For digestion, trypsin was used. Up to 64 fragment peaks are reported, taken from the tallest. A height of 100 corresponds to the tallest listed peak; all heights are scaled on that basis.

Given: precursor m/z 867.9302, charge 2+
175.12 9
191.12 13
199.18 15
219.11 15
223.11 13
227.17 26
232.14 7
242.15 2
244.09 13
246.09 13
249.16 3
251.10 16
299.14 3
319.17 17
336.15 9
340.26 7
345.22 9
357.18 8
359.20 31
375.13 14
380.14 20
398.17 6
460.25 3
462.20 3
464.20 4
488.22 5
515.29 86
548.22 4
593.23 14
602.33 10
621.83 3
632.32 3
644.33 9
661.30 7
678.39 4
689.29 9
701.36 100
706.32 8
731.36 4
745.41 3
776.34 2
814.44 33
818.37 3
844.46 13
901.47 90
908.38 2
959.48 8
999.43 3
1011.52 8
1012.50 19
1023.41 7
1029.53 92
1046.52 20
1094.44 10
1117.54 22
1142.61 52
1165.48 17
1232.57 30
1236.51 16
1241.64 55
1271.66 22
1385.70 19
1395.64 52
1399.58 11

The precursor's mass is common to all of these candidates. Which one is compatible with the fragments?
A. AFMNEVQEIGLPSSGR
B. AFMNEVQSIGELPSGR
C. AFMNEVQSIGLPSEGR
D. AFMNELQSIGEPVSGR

AFMNELQSIGEPVSGR, option D. Totals of matched b and y ions: 10 for A, 9 for B, 8 for C and 15 for D.

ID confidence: 0.99
Interpreted peaks: {"y7": 701.36, "y10": 1029.53, "y9": 901.47, "y5": 515.29, "y11": 1142.61, "y8": 814.44, "y12": 1271.66, "y10-NH3": 1012.50, "y13": 1385.70, "y3": 319.17, "b2": 219.11, "internal MNE": 375.13, "internal MN": 246.09, "a2": 191.12, "internal NE": 244.09, "y6": 644.33, "b6-NH3": 689.29, "y1": 175.12, "internal NEL": 357.18, "y10-H2O": 1011.52, "b6": 706.32, "y2": 232.14, "internal MNEL": 488.22, "b4": 464.20, "internal LQ": 242.15}